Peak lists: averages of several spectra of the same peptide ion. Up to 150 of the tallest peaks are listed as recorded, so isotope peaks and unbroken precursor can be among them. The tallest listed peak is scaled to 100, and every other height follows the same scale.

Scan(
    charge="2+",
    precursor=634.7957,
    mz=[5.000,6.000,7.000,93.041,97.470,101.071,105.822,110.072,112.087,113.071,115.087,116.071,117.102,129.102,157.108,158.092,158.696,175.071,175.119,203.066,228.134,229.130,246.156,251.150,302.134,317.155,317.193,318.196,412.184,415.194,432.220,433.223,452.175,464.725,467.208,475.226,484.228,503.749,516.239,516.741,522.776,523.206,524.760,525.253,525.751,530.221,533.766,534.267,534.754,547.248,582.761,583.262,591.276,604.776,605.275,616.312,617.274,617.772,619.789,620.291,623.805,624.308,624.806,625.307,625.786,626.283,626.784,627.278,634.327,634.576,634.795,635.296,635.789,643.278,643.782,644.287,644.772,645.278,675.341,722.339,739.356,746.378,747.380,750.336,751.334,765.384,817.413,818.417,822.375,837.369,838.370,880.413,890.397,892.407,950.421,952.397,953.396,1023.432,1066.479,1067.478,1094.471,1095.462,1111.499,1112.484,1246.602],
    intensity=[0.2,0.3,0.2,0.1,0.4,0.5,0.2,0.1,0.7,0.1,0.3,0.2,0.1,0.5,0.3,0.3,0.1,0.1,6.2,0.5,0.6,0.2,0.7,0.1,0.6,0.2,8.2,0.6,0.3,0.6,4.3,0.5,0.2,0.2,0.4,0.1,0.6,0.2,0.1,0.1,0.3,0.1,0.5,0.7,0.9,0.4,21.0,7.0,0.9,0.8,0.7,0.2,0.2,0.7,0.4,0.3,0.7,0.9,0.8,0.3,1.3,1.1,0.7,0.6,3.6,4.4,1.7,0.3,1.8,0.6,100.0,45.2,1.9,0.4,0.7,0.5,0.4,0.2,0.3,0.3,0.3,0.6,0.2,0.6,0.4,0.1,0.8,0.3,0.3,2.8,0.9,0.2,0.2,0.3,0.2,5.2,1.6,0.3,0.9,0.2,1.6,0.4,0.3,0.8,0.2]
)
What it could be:
1) SDVQAAKDDAAR + a sodium ion in place of a proton (+21.982 Da) (site open), probability 99%
Protein match: Major outer membrane lipoprotein Lpp (lpp, P69776) | Species: Escherichia coli
Interpreted peaks: 175.119 -> y1 | 246.156 -> y2 | 317.193 -> y3 | 432.220 -> y4 | 547.248 -> y5 | 675.341 -> y6 | 746.378 -> y7 | 817.413 -> y8 | 522.776 -> y10²⁺ | 591.276 -> y11²⁺ | 452.175 -> b4 | 523.206 -> b5 | 722.339 -> b7 | 837.369 -> b8 | 952.397 -> b9 | 1023.432 -> b10 | 1094.471 -> b11 | 157.108 -> y1-H2O | 158.092 -> y1-NH3 | 229.130 -> y2-NH3 | 415.194 -> y4-NH3 | 530.221 -> y5-NH3 | 464.725 -> y9-NH3²⁺ | 582.761 -> y11-NH3²⁺ | 1066.479 -> a11 | 625.786 -> prec-H2O²⁺ | 626.283 -> prec-NH3²⁺ | 634.795 -> prec²⁺ | 228.134 -> int. VQ | 101.071 -> immonium Q | 112.087 -> immonium R-NH3 | 318.196 -> y3 M+1 | 433.223 -> y4 M+1 | 583.262 -> y11-NH3²⁺ M+1 | 626.784 -> prec-NH3²⁺ M+1 | 627.278 -> prec-NH3²⁺ M+2 | 635.296 -> prec²⁺ M+1 | 635.789 -> prec²⁺ M+2 | 747.380 -> y7 M+1 | 818.417 -> y8 M+1 | 838.370 -> b8 M+1 | 953.396 -> b9 M+1 | 1067.478 -> a11 M+1 | 1095.462 -> b11 M+1

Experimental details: The sample is from Escherichia coli. Fragmentation | HCD.